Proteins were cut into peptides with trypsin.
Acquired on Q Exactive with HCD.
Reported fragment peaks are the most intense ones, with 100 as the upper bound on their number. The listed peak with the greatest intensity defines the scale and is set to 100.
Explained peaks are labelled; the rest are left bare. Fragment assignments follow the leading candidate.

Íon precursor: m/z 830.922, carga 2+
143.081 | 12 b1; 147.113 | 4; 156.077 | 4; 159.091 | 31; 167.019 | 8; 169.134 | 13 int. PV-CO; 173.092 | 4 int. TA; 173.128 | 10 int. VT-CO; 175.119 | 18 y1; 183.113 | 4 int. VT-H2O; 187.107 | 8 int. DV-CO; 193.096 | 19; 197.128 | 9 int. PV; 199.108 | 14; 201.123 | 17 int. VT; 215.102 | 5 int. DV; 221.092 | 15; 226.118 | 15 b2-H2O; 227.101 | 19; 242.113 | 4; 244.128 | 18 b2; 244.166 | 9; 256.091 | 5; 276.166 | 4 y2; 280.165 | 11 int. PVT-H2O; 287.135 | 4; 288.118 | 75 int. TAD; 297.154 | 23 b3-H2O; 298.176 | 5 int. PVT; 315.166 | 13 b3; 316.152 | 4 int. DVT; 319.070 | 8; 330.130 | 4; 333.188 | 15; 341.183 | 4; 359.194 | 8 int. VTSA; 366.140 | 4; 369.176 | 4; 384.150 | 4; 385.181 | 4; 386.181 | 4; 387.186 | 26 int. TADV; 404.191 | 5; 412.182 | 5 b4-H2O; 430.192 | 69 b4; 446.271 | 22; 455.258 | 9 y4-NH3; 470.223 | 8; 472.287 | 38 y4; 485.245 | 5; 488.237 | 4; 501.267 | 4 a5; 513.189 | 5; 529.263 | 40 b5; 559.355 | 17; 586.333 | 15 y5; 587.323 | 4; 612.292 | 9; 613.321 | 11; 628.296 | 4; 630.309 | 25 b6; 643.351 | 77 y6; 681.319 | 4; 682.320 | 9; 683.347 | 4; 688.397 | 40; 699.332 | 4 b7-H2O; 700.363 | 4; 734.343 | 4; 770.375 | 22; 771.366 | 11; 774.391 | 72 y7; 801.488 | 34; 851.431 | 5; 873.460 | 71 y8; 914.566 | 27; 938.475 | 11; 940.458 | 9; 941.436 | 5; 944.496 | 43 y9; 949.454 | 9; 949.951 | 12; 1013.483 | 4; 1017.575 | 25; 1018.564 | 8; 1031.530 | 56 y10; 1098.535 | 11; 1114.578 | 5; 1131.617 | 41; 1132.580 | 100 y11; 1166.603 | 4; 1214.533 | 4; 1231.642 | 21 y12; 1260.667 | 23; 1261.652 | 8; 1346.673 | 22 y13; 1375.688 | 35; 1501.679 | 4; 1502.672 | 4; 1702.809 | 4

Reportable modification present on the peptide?
Yes (carbamylation on the N-terminus).

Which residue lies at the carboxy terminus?
Arginine, written R.

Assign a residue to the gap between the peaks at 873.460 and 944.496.
A gap of 71.036 fits alanine (A), residue mass 71.037.

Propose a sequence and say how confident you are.
[Carbamyl]-VTADVTSAVMGNPVTR
P(correct): 0.90

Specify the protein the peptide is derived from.
SCY1-like protein 2 (Scyl2, A0A0G2JVC2), residues 15 to 30; number of other genes with the same peptide: 1.

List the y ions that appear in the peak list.
y1, y2, y4, y5, y6, y7, y8, y9, y10, y11, y12 and y13.

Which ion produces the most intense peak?
The peak at m/z 1132.580 belongs to y11, i.e. the last 11 residues (TSAVMGNPVTR), charge 1+.

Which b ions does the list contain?
b1, b2, b3, b4, b5 and b6.